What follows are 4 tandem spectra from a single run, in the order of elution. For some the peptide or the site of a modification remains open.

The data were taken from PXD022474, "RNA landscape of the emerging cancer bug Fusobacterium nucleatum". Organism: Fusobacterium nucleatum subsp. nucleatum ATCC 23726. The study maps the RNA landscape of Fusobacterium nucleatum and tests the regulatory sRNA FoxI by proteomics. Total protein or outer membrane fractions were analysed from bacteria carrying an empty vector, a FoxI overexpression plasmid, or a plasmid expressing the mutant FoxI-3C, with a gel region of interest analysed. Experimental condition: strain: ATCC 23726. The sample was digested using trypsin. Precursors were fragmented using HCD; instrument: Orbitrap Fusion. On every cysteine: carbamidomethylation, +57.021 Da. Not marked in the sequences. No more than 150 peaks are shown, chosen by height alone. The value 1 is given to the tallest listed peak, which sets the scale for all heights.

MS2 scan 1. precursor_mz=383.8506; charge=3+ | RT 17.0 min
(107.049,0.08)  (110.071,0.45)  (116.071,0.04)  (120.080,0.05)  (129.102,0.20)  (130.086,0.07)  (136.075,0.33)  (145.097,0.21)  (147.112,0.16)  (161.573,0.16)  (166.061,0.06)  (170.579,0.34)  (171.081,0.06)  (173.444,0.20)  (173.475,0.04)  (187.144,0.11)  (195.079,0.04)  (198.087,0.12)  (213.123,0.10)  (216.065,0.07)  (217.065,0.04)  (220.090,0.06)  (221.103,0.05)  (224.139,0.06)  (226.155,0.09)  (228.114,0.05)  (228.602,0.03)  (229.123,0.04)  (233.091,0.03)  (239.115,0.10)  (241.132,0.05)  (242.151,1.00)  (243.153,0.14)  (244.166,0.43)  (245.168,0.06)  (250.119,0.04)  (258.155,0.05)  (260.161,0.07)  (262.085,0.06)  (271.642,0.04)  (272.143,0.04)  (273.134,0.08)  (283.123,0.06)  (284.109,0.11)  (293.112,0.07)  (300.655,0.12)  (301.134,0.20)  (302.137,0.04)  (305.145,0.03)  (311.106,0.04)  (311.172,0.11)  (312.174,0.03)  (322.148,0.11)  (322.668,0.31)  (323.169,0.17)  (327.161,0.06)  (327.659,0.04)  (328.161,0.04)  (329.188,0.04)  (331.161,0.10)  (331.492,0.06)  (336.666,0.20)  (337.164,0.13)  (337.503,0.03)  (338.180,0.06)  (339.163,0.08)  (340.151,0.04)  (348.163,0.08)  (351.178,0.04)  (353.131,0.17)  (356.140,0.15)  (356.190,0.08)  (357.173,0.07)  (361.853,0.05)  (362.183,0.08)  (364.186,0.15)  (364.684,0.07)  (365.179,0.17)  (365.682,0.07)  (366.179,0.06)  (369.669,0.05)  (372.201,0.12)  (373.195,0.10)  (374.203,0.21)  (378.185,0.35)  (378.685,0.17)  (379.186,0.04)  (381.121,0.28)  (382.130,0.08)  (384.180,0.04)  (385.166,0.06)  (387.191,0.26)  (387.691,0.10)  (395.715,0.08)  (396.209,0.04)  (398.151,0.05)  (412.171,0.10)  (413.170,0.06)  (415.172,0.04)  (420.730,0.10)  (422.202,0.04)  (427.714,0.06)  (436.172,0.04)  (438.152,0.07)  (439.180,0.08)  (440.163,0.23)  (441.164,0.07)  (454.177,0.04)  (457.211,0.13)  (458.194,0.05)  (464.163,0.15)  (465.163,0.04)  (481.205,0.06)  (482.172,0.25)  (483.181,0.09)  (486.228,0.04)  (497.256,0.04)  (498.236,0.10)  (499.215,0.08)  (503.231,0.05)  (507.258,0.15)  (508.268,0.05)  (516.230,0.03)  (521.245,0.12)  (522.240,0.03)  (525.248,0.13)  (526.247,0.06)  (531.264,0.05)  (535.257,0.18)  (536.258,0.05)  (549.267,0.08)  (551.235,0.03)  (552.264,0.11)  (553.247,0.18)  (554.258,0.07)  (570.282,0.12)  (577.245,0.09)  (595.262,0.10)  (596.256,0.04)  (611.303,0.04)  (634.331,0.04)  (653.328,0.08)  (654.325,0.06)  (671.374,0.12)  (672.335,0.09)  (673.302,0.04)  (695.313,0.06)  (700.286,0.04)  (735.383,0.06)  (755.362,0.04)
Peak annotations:
| m/z | ion |
|---|---|
| 147.112 | y1 +K |
| 260.161 | y2 +P(+15.99) |
| 374.203 | y3 +N |
| 521.245 | y4 +M(+15.99) |
| 634.331 | y5 +L |
| 735.383 | y6 +T |
| 415.172 | b3 +NYH |
| 516.230 | b4 +T |
| 129.102 | y1-H2O |
| 130.086 | y1-NH3 |
| 242.151 | y2-H2O |
| 357.173 | y3-NH3 |
| 503.231 | y4-H2O |
| 671.374 | y6-CH4SO |
| 427.714 | y7-H2O 2+ |
| 398.151 | b3-NH3 |
| 611.303 | b5-H2O |
| 250.119 | a2 |
| 110.071 | H immonium |
| 136.075 | Y immonium |
| 243.153 | y2-H2O isotope |
Candidates: {"NYHTLM(+15.99)NP(+15.99)K": 0.35}

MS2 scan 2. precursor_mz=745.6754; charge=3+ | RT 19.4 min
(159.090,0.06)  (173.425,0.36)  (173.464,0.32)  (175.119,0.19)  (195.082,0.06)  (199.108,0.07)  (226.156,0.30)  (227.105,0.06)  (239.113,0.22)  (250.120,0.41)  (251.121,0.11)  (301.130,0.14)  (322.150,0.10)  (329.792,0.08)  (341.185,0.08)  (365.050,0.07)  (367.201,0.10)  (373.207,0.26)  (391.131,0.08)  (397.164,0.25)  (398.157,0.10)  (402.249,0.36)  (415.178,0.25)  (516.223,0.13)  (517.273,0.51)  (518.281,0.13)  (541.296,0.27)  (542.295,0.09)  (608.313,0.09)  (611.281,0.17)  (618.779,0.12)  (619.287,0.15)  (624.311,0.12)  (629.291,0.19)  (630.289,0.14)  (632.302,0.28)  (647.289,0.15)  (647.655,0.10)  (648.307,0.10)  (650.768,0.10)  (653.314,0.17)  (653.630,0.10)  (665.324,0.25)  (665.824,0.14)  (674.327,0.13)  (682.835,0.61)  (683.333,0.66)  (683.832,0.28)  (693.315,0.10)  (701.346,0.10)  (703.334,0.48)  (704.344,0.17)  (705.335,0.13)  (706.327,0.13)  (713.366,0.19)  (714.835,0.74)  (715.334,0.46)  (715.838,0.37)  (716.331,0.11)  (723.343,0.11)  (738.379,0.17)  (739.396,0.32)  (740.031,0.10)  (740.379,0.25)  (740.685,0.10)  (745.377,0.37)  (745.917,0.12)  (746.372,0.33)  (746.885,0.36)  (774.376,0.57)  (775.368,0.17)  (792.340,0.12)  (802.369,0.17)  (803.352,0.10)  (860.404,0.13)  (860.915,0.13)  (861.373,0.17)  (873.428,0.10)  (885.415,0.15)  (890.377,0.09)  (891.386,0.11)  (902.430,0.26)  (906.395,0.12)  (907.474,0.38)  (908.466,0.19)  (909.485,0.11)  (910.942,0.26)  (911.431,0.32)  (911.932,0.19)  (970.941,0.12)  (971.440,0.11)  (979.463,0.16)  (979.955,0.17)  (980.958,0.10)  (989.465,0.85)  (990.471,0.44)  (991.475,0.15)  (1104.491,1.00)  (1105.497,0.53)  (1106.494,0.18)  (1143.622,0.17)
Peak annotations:
| m/z | ion |
|---|---|
| 175.119 | y1 +R |
| 402.249 | y3 +QV |
| 517.273 | y4 +D |
| 632.302 | y5 +D |
| 703.334 | y6 +A |
| 774.376 | y7 +A |
| 902.430 | y8 +Q |
| 989.465 | y9 +S |
| 1104.491 | y10 +D |
| 665.324 | y12 2+ +PK |
| 860.404 | y15 2+ +LM(+31.99)N |
| 910.942 | y16 2+ +T |
| 979.463 | y17 2+ +H |
| 415.178 | b3 +NYH |
| 516.223 | b4 +T |
| 792.340 | b6 +LM(+31.99) |
| 906.395 | b7 +N |
| 802.369 | b14 2+ |
| 885.415 | y8-NH3 |
| 970.941 | y17-NH3 2+ |
| 397.164 | b3-H2O |
| 250.120 | a2 |
| 226.156 | PK internal |
| 239.113 | HT internal |
| 301.130 | YH internal |
| 341.185 | PKD internal |
| 251.121 | a2 isotope |
| 518.281 | y4 isotope |
| 665.824 | y12 2+ isotope |
| 971.440 | y17-NH3 2+ isotope |
| 990.471 | y9 isotope |
| 991.475 | y9 2nd isotope |
| 1105.497 | y10 isotope |
| 1106.494 | y10 2nd isotope |
Candidates: {"NYHTLM(+31.99)NPKDSQAADDQVR": 0.90}
Formula: C91H143N29O35S
Monoisotopic mass: 2234.0022 Da
Taxon: Fusobacterium nucleatum

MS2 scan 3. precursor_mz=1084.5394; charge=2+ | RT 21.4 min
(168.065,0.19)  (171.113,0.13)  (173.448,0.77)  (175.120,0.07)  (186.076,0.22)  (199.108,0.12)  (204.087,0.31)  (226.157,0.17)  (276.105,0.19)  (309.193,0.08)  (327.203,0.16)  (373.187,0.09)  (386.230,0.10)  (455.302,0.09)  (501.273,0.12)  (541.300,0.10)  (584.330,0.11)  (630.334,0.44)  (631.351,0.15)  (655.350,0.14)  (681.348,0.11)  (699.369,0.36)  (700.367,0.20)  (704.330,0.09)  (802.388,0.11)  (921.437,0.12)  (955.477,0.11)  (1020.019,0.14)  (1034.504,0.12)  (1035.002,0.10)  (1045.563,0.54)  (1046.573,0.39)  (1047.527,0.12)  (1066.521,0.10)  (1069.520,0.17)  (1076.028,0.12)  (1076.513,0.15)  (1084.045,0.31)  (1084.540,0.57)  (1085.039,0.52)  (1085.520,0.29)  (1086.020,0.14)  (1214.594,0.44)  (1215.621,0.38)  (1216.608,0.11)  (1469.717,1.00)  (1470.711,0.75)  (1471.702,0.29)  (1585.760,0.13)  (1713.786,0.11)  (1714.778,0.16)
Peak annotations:
| m/z | ion |
|---|---|
| 175.120 | y1 +R |
| 630.334 | y6 |
| 802.388 | y8 +GD |
| 1214.594 | y11 +PW(+15.99)L |
| 1469.717 | y14 +PAS |
| 1713.786 | y16 +ED |
| 921.437 | y17 2+ +K |
| 199.108 | b2 +TP |
| 327.203 | b3 +K |
| 455.302 | b4 +K |
| 699.369 | b6 +ED |
| 309.193 | b3-H2O |
| 171.113 | a2 |
| 1076.028 | parent-NH3 2+ |
| 1084.540 | parent 2+ |
| 226.157 | PK internal |
| 373.187 | W(+15.99)LG internal |
| 700.367 | b6 isotope |
| 1085.039 | parent 2+ isotope |
| 1470.711 | y14 isotope |
| 1471.702 | y14 2nd isotope |
| 1714.778 | y16 isotope |
Candidates: {"TPKKEDPASPW(+15.99)LGDNVNAGR": 0.35}

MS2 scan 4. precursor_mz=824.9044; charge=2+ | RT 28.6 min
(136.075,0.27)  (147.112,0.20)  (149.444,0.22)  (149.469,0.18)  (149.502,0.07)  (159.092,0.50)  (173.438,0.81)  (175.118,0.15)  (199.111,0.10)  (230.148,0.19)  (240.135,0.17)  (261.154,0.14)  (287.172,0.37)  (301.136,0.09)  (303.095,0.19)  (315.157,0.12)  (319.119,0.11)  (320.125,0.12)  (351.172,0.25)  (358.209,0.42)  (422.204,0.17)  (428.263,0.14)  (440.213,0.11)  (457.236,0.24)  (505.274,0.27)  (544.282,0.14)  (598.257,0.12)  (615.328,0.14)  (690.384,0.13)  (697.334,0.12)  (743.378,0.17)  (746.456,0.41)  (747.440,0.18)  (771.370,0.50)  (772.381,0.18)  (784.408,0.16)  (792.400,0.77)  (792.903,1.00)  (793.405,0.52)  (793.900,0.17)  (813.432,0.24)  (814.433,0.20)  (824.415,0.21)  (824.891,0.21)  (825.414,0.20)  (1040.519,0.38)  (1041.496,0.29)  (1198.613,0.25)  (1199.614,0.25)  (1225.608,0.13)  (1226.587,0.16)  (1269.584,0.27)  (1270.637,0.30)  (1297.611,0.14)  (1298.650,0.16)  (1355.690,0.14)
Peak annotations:
| m/z | ion |
|---|---|
| 147.112 | y1 +K |
| 351.172 | y3 +GM(+15.99) |
| 422.204 | y4 +A |
| 301.136 | b2 +NW |
| 457.236 | b3 +R |
| 771.370 | b5 +WQ |
| 1040.519 | b8 +PTA |
| 1226.587 | b9 +W |
| 1297.611 | b10 +A |
| 287.172 | y3-CH4SO |
| 358.209 | y4-CH4SO |
| 615.328 | y6-CH4SO |
| 813.432 | y8-CH4SO |
| 440.213 | b3-NH3 |
| 743.378 | a5 |
| 792.400 | parent-CH4SO 2+ |
| 159.092 | W immonium |
| 772.381 | b5 isotope |
| 792.903 | parent-CH4SO 2+ isotope |
| 793.405 | parent-CH4SO 2+ 2nd isotope |
| 814.433 | y8-CH4SO isotope |
Candidates: {"NWRWQPTAWAGM(+15.99)K at M+1": 0.90}
Formula: C76H106N22O18S
Monoisotopic mass: 1646.7776 Da
Taxon: Fusobacterium nucleatum